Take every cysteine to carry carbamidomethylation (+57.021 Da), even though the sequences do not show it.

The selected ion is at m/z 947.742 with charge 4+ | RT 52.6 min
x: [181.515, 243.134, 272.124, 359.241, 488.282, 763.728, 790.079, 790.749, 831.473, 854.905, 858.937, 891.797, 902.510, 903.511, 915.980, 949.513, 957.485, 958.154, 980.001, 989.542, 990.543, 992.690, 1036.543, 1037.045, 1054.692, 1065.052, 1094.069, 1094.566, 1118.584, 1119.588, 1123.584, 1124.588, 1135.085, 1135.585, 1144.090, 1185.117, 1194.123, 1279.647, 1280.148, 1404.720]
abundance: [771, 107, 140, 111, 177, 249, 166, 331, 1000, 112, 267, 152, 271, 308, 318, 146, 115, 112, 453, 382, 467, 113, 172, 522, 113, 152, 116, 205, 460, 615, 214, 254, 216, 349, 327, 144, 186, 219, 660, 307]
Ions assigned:
272.124: int VDG
359.241: y3
488.282: y4
831.473: y7
902.510: y8
903.511: y8 13C
915.980: y18(2+)
989.542: y9
990.543: y9 13C
1037.045: y20(2+)
1118.584: y10
1119.588: y10 13C
1123.584: b12
1124.588: b12 13C
Suggested sequence: VAARPVDGNSGVPHVCVIELGGTVGDIESAPFVEALR [strong, 90%]
Modifications: only the fixed ones | Theoretical neutral mass: 3786.9363 Da | Backbone bonds with an ion: 9 of 36 | Protein: CTP synthase (CHLRE_09g406050v5, A0A2K3DF88) | Position in protein: 131-167 | Organism: Chlamydomonas reinhardtii

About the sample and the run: Sampled organism(s): Chlamydomonas reinhardtii. Recorded for this sample: strain: CC-4422 (dhc1b-3, mt+); genotype: dhc1b-3 temperature-sensitive dynein-2 heavy chain mutant; material: cilia; treatment: 34 °C for 10 hours, in situ DSSO cross-linking; medium: Tris-acetate-phosphate (TAP); extract: DSSO cross-linked peptides, size exclusion chromatography fraction; fraction: SEC B2. Digested with trypsin. Instrument used: Orbitrap Eclipse.